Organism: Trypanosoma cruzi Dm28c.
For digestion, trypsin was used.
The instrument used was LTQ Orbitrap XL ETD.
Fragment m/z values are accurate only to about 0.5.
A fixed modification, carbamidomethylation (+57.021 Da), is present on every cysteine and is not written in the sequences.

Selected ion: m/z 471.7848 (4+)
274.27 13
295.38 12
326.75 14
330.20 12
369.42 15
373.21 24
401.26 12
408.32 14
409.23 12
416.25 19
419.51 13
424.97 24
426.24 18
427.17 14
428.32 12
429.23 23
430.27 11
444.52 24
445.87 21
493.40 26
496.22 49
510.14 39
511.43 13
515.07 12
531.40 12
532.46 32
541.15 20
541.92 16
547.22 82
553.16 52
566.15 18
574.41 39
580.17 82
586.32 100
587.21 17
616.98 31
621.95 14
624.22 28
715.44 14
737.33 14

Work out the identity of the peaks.
274.27 (y2), 326.75 (b6++), 373.21 (y3), 510.14 (y4), 515.07 (b5), 553.16 (y15+++), 574.41 (b11++), 586.32 (y16+++), 616.98 (y11++), 624.22 (y5), 737.33 (y6)

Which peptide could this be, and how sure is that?
1) KVSSIHTILPALNHVVR - 0.99

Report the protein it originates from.
Chaperonin HSP60, mitochondrial (HSP60, Q95046), residues 233 to 249; number of other genes with the same peptide: 13.

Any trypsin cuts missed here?
The chain stayed uncut after K1, which makes 1.